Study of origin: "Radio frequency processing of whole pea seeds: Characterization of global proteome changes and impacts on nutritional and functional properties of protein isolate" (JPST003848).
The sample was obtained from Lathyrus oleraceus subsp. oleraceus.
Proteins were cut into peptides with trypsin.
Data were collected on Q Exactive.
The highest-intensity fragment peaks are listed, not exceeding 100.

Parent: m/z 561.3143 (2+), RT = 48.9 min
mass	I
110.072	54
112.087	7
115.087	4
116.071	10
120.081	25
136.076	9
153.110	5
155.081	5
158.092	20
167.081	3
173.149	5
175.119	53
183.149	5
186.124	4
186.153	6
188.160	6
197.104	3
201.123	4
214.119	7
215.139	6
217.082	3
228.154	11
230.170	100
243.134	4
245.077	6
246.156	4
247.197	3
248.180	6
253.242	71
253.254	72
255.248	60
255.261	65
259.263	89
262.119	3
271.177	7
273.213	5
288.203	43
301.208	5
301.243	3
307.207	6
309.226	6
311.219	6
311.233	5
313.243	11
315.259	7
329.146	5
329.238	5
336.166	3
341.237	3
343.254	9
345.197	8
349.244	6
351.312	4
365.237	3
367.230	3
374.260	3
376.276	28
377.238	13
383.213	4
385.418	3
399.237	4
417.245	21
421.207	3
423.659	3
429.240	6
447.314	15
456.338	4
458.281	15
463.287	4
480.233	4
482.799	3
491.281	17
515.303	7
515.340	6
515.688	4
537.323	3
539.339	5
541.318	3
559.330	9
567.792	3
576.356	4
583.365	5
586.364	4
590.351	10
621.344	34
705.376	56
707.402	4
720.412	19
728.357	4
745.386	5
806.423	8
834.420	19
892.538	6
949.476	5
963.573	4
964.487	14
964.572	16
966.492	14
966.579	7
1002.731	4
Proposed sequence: (+229.16)-FNVDELR [50%] or (+229.16)-FNVDEIR [50%]
I/L variants: identical fragment masses.
What each peak is, assuming the first: immonium R-NH3 (112.09), immonium F (120.08), y1-NH3 (158.09), y1 (175.12), cleaved tag (230.17), y2-NH3 (271.18), y2 (288.20), int. NVD (329.15), a1 (349.24), b1 (377.24), y3-H2O (399.24), y3 (417.25), a2 (463.29), b2 (491.28), b3 (590.35), b4 (705.38), y6-NH3 (728.36), y6 (745.39), a5 (806.42), b5 (834.42)